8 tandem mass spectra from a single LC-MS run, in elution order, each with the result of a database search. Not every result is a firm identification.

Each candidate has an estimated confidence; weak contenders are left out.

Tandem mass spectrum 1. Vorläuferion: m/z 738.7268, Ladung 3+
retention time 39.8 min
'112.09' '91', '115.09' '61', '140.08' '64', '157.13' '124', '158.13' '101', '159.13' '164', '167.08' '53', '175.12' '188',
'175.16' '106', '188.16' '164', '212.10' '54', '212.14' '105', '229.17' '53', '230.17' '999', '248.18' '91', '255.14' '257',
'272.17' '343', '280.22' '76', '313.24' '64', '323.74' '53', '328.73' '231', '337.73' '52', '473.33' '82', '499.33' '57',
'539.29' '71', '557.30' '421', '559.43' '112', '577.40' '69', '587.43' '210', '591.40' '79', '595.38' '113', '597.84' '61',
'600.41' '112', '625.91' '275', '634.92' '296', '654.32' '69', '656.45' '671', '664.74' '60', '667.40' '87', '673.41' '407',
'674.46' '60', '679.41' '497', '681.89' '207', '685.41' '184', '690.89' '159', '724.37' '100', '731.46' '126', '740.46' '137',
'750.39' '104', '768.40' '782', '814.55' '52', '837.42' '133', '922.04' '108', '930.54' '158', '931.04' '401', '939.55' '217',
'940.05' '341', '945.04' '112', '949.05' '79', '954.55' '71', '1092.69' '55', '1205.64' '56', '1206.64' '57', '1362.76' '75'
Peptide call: [TMT6plex]-K[TMT6plex]S[Phospho]PAK[TMT6plex]S[Phospho]PNPSTPR
Estimated confidence: near certain, 98%
Measured neutral mass: 2213.159 Da
Marked peaks:
175.12,y1
272.17,y2
557.30,y5
768.40,y7
587.43,b1
255.14,y2-NH3
539.29,y5-H2O
654.32,y6-NH3
750.39,y7-H2O
837.42,y8-H3PO4
597.84,y9-H3PO4²⁺
1362.76,y11-H3PO4
681.89,y11-H3PO4²⁺
656.45,b2-H3PO4
328.73,b2-H3PO4²⁺
591.40,b5-H3PO4²⁺
559.43,a1
112.09,immonium R-NH3
230.17,intact tag

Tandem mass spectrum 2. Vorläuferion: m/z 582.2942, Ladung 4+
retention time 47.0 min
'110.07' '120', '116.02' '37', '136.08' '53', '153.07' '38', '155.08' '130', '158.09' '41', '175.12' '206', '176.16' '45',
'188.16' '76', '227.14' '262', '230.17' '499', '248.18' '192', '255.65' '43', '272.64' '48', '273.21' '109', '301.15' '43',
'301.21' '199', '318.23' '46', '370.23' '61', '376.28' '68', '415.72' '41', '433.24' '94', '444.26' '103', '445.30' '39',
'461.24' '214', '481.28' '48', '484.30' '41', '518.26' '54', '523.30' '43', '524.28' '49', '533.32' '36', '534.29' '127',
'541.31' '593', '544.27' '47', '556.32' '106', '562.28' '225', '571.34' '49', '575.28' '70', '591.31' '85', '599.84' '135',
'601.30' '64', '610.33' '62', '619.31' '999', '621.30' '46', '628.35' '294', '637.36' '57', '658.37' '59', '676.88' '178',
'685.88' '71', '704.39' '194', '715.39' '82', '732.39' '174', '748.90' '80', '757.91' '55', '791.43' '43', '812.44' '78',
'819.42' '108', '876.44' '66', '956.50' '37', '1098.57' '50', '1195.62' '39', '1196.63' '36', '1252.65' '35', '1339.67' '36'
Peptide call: [TMT6plex]-AC[Carbamidomethyl]TGLSGPGSGSK[TMT6plex]S[Phospho]PPATR
Estimated confidence: near certain, 98%
Measured neutral mass: 2325.148 Da
Marked peaks:
175.12,y1
444.26,y4
541.31,y5
301.21,b1
461.24,b2
562.28,b3
619.31,b4
732.39,b5
819.42,b6
876.44,b7
158.09,y1-NH3
523.30,y5-H2O
524.28,y5-NH3
610.33,y6-H3PO4
484.30,y7-H3PO4²⁺
556.32,y9-H3PO4²⁺
599.84,y10-H3PO4²⁺
628.35,y11-H3PO4²⁺
676.88,y12-H3PO4²⁺
748.90,y14-H3PO4²⁺
544.27,b3-H2O
601.30,b4-H2O
273.21,a1
433.24,a2
534.29,a3
591.31,a4
704.39,a5
791.43,a6
155.08,int(GP)
445.30,int(SK[TMT6plex])
230.17,intact tag

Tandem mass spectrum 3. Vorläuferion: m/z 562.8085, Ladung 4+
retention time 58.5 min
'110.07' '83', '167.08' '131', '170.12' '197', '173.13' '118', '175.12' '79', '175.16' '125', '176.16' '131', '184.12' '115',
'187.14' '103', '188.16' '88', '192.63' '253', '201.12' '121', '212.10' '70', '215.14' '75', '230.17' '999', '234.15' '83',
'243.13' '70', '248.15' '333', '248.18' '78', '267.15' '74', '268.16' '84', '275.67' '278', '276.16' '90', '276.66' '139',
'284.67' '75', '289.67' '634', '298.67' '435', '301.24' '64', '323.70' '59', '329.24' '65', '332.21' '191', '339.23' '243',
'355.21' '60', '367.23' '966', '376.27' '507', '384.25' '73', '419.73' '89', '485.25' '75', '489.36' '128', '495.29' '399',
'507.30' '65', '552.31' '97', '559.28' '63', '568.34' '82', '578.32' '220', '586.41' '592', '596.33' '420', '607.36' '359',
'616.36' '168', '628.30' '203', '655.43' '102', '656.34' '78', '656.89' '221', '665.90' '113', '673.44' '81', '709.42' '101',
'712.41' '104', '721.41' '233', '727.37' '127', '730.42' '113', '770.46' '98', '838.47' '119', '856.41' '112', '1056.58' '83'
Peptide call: [TMT6plex]-HQTLEVSLSRDS[Phospho]PLK[TMT6plex]
Estimated confidence: toss-up, 60%
Close rivals: [TMT6plex]-HQTLEVSLS[Phospho]RDSPLK[TMT6plex] (long shot, 30%); [TMT6plex]-HQTLEVS[Phospho]LSRDSPLK[TMT6plex] (long shot, 10%)
Measured neutral mass: 2247.205 Da
Marked peaks (top candidate):
376.27,y1
489.36,y2
586.41,y3
656.34,y9²⁺
367.23,b1
184.12,b1²⁺
495.29,b2
248.15,b2²⁺
596.33,b3
298.67,b3²⁺
709.42,b4
355.21,b4²⁺
838.47,b5
419.73,b5²⁺
655.43,y4-H3PO4
770.46,y5-H3PO4
507.30,y7-H3PO4²⁺
607.36,y9-H3PO4²⁺
656.89,y10-H3PO4²⁺
721.41,y11-H3PO4²⁺
578.32,b3-H2O
289.67,b3-H2O²⁺
339.23,a1
568.34,a3
173.13,int(SL-CO)
187.14,int(TL-CO)
201.12,int(SL)
215.14,int(TL)
243.13,int(LE)
110.07,immonium H
230.17,intact tag

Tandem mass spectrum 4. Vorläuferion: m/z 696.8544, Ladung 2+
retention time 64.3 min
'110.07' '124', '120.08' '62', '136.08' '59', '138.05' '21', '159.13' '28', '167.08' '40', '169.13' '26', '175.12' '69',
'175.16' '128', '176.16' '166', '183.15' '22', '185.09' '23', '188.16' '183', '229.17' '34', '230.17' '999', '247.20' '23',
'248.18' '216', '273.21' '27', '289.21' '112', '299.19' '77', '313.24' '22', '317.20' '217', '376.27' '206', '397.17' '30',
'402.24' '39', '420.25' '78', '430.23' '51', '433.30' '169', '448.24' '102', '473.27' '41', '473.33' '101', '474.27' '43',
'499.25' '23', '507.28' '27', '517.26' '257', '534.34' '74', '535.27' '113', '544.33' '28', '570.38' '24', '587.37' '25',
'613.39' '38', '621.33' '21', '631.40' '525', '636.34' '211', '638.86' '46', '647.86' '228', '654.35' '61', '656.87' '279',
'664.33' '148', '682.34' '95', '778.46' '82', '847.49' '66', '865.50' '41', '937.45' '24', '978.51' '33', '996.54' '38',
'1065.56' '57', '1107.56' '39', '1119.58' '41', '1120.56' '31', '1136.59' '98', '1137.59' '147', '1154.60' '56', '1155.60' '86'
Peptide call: [TMT6plex]-SMS[Phospho]FPTGK[TMT6plex]
Estimated confidence: likely, 70%
Close rivals: [TMT6plex]-S[Phospho]MSFPTGK[TMT6plex] (long shot, 25%)
Measured neutral mass: 1391.694 Da
Marked peaks (top candidate):
376.27,y1
433.30,y2
534.34,y3
631.40,y4
778.46,y5
317.20,b1
448.24,b2
613.39,y4-H2O
847.49,y6-H3PO4
430.23,b2-H2O
517.26,b3-H3PO4
664.33,b4-H3PO4
289.21,a1
420.25,a2
647.86,prec-H3PO4²⁺
120.08,immonium F
230.17,intact tag

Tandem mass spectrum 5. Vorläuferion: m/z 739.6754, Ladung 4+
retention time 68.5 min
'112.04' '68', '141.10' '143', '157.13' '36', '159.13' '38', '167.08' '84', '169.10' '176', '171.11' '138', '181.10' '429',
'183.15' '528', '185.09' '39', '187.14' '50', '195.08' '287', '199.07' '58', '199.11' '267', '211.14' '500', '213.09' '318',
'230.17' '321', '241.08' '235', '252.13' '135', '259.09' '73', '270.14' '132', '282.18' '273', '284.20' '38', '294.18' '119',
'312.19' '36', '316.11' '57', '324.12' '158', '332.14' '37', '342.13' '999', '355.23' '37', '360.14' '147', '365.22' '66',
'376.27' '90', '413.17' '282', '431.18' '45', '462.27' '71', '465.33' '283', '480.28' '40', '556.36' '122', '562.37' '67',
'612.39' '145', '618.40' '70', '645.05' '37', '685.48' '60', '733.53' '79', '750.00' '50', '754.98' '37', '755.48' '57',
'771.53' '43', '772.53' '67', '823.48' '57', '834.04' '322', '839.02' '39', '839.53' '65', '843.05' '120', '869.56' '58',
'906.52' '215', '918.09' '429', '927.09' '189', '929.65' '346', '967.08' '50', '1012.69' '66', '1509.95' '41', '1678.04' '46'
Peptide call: [Acetyl]-SETAPLAPTIPAPAEK[TMT6plex]T[Phospho]PVK[TMT6plex]K[TMT6plex]
Estimated confidence: near certain, 99%
Measured neutral mass: 2954.672 Da
Marked peaks:
376.27,y1
733.53,y2
929.65,y4
465.33,y4²⁺
967.08,y11²⁺
645.05,y11³⁺
259.09,b2
360.14,b3
431.18,b4
1012.69,y5-H3PO4
685.48,y6-H3PO4²⁺
750.00,y7-H3PO4²⁺
834.04,y9-H3PO4²⁺
869.56,y10-H3PO4²⁺
918.09,y11-H3PO4²⁺
241.08,b2-H2O
342.13,b3-H2O
413.17,b4-H2O
332.14,a3
252.13,int(TAP-H2O)
270.14,int(TAP)
282.18,int(APL)
294.18,int(PTI-H2O)
312.19,int(PTI)
480.28,int(PLAPT)
823.48,int(PAPAEK[TMT6plex])
230.17,intact tag

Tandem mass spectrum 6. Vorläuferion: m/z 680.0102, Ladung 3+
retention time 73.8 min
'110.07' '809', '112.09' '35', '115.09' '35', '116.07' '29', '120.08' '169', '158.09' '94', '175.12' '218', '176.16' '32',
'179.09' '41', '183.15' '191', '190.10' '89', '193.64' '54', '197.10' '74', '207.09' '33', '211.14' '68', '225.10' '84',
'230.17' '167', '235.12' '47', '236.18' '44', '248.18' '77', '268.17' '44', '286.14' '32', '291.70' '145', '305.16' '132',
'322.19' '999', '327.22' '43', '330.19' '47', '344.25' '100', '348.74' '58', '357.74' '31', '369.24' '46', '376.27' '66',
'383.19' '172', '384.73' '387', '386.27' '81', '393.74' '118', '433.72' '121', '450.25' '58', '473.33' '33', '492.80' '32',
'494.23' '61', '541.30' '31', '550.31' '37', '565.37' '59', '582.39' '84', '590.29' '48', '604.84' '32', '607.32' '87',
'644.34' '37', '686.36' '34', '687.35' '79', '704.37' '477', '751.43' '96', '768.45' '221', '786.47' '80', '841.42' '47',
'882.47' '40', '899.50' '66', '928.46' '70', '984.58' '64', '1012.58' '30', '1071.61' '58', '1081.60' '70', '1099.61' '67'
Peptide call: [TMT6plex]-RLT[Phospho]ADMISHPLGDFR
Estimated confidence: near certain, 99%
Measured neutral mass: 2037.009 Da
Marked peaks:
175.12,y1
322.19,y2
494.23,y4
607.32,y5
704.37,y6
841.42,y7
928.46,y8
386.27,b1
193.64,b1²⁺
433.72,b5²⁺
158.09,y1-NH3
305.16,y2-NH3
590.29,y5-NH3
686.36,y6-H2O
687.35,y6-NH3
582.39,b3-H3PO4
291.70,b3-H3PO4²⁺
327.22,b4-H3PO4²⁺
768.45,b5-H3PO4
384.73,b5-H3PO4²⁺
899.50,b6-H3PO4
450.25,b6-H3PO4²⁺
1012.58,b7-H3PO4
1099.61,b8-H3PO4
550.31,b8-H3PO4²⁺
183.15,int(PL-CO)
197.10,int(SH-CO)
207.09,int(SH-H2O)
211.14,int(PL)
225.10,int(SH)
235.12,int(HP)
268.17,int(PLG)
286.14,int(LGD)
383.19,int(PLGD)
110.07,immonium H
112.09,immonium R-NH3
120.08,immonium F
230.17,intact tag

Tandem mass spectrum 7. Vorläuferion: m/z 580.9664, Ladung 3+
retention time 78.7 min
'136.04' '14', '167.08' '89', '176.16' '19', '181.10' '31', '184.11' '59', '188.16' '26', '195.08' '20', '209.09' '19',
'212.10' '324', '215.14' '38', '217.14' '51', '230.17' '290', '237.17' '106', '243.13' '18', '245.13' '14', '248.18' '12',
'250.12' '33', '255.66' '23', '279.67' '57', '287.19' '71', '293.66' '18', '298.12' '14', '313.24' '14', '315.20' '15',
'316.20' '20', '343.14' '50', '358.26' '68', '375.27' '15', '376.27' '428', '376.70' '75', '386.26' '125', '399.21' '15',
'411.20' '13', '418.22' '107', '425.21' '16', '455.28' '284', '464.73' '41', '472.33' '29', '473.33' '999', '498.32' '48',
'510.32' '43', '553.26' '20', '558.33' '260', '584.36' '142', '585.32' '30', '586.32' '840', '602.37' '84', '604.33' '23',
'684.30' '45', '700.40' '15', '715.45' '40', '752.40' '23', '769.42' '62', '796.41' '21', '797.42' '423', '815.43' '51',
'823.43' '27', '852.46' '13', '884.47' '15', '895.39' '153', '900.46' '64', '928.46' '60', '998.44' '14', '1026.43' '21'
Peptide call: [TMT6plex]-GVS[Phospho]MPNMLEPK[TMT6plex]
Estimated confidence: near certain, 99%
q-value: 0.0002
Measured neutral mass: 1739.877 Da
Marked peaks:
376.27,y1
473.33,y2
237.17,y2²⁺
602.37,y3
715.45,y4
287.19,b1
386.26,b2
553.26,b3
684.30,b4
895.39,b6
1026.43,b7
584.36,y3-H2O
455.28,b3-H3PO4
586.32,b4-H3PO4
797.42,b6-H3PO4
928.46,b7-H3PO4
358.26,a2
998.44,a7
184.11,int(PN-CO)
212.10,int(PN)
215.14,int(LE-CO)
217.14,int(ML-CO)
243.13,int(LE)
245.13,int(ML)
343.14,int(MPN)
230.17,intact tag

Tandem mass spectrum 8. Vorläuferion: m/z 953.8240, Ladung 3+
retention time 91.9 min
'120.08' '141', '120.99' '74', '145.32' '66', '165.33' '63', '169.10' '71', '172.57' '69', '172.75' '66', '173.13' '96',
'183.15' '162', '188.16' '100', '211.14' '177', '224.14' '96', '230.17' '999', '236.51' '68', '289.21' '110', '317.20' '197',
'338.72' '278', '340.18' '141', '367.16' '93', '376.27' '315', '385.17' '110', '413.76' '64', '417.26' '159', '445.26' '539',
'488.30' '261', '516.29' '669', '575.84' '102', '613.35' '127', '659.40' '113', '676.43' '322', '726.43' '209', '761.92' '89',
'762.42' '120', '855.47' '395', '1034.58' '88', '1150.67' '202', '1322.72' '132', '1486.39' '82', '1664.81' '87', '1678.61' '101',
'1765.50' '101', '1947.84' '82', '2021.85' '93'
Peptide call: [TMT6plex]-SQAPLESS[Phospho]LDSLGDVFLDSGRK[TMT6plex]
Estimated confidence: likely, 65%
Close rivals: [TMT6plex]-SQAPLES[Phospho]SLDSLGDVFLDSGRK[TMT6plex] (long shot, 30%)
Measured neutral mass: 2858.450 Da
Marked peaks (top candidate):
376.27,y1
676.43,y4
338.72,y4²⁺
1150.67,y8
575.84,y8²⁺
1322.72,y10
761.92,y12²⁺
317.20,b1
445.26,b2
516.29,b3
613.35,b4
726.43,b5
855.47,b6
659.40,y4-NH3
1034.58,y7-NH3
289.21,a1
417.26,a2
488.30,a3
169.10,int(AP)
183.15,int(PL-CO)
211.14,int(PL)
340.18,int(PLE)
120.08,immonium F
230.17,intact tag
762.42,y12²⁺ iso1

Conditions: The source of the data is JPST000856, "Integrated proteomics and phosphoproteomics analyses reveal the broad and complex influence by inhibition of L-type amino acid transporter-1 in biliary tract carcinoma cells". The sample under study is from Homo sapiens. Peptides were produced with trypsin as the protease. Tandem mass spectra were obtained on Q Exactive.